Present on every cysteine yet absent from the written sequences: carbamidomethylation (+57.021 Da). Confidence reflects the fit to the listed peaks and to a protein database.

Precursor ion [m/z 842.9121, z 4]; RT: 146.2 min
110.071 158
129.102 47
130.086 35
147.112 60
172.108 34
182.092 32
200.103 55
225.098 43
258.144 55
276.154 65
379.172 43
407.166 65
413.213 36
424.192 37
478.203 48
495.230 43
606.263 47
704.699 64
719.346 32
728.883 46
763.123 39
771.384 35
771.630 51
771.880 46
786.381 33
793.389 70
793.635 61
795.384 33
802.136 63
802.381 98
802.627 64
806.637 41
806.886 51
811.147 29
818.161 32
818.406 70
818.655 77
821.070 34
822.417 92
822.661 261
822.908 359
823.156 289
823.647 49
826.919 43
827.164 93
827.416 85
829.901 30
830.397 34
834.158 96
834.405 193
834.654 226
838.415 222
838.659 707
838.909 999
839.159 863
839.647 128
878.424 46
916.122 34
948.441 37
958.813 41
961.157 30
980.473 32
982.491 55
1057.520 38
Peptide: QASHAQLGDAYDQEIRELRATLEM(ox)VNHEK
Assignment confidence: 90%
Modified residues: oxidation on M24; Calculated mass: 3367.6215 Da; Error: -0.7 ppm; Share of listed intensity explained: 59%; Bonds covered: 13 of 28; Organism: Homo sapiens; Measured neutral mass: 3367.619 Da; Stretches of unproven order: Q1-A2, A10-D12, Q13-E17, L18-N26
Ion assignments:
110.071 158 imm(H)
129.102 47 y1-H2O
130.086 35 y1-NH3
147.112 60 y1
172.108 34 a2
182.092 32 b2-H2O
200.103 55 b2
225.098 43 none
258.144 55 y2-H2O
276.154 65 y2
379.172 43 none
407.166 65 b4-NH3
413.213 36 y3
424.192 37 b4
478.203 48 b5-NH3
495.230 43 b5
606.263 47 b6-NH3
704.699 64 y17+++
719.346 32 b7-NH3
728.883 46 y12++
763.123 39 none
771.384 35 y26++++
771.630 51 y26++++ M+1
771.880 46 y26++++ M+2
786.381 33 none
793.389 70 b8
793.635 61 none
795.384 33 none
802.136 63 none
802.381 98 none
802.627 64 none
806.637 41 none
806.886 51 none
811.147 29 none
818.161 32 none
818.406 70 none
818.655 77 none
821.070 34 y20+++
822.417 92 none
822.661 261 none
822.908 359 none
823.156 289 none
823.647 49 none
826.919 43 none
827.164 93 none
827.416 85 none
829.901 30 none
830.397 34 none
834.158 96 none
834.405 193 none
834.654 226 none
838.415 222 precursor-H2O++++
838.659 707 precursor-NH3++++
838.909 999 precursor-NH3++++ M+1
839.159 863 precursor-NH3++++ M+2
839.647 128 none
878.424 46 y22+++
916.122 34 y23+++
948.441 37 none
958.813 41 y24+++
961.157 30 none
980.473 32 none
982.491 55 y25+++
1057.520 38 none

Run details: The sample was prepared from Homo sapiens. Sample details: material: brain; extract: sarkosyl-insoluble fraction; clinical group: Parkinson's disease; method: label-free LC-MS/MS, Q Exactive Plus. Digestion was done with trypsin. Method used for fragmentation: HCD.